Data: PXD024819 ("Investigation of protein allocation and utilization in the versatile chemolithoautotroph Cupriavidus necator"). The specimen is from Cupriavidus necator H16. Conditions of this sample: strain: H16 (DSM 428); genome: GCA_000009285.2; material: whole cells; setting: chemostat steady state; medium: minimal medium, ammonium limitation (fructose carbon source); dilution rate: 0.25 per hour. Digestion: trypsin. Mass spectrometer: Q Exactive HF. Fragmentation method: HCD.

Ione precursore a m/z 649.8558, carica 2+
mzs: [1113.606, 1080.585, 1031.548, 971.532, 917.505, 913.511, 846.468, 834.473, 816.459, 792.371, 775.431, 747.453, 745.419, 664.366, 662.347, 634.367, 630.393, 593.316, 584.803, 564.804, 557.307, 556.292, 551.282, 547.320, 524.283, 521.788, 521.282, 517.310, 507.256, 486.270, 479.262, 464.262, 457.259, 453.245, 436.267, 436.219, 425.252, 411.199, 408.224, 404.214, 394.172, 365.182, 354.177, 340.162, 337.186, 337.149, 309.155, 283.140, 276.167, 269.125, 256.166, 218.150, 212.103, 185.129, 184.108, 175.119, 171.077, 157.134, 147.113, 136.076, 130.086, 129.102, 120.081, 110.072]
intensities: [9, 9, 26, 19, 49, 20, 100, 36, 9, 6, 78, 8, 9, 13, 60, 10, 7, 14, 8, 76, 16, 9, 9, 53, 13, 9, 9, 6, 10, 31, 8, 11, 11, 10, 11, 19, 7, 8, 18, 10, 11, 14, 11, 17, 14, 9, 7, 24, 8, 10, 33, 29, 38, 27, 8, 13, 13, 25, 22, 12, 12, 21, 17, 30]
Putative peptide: LGPNAALDGTITR
Confidence: firm, 99%
Elemental formula: C55H95N17O19
Theoretical neutral mass: 1297.6990 Da
Matched intensity: 60%
Bond coverage: 10 of 12
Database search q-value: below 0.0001
Species: Cupriavidus necator
Precursor neutral mass: 1297.697 Da
Order taken from the database: G9-I11
Fragment assignments:
* 157.134 = int(AL-CO)
* 175.119 = y1
* 184.108 = int(PN-CO)
* 185.129 = int(AL)
* 212.103 = int(PN)
* 256.166 = int(AAL)
* 269.125 = int(GPN)
* 276.167 = y2
* 283.140 = int(PNA)
* 340.162 = int(GPNA)
* 354.177 = int(PNAA)
* 365.182 = b4-NH3
* 425.252 = a5
* 436.219 = b5-NH3
* 453.245 = b5
* 507.256 = b6-NH3
* 524.283 = b6
* 547.320 = y5
* 556.292 = y11-NH3++
* 564.804 = y11++
* 584.803 = y12-NH3++
* 593.316 = y12++
* 662.347 = y6
* 775.431 = y7
* 846.468 = y8
* 917.505 = y9
* 1031.548 = y10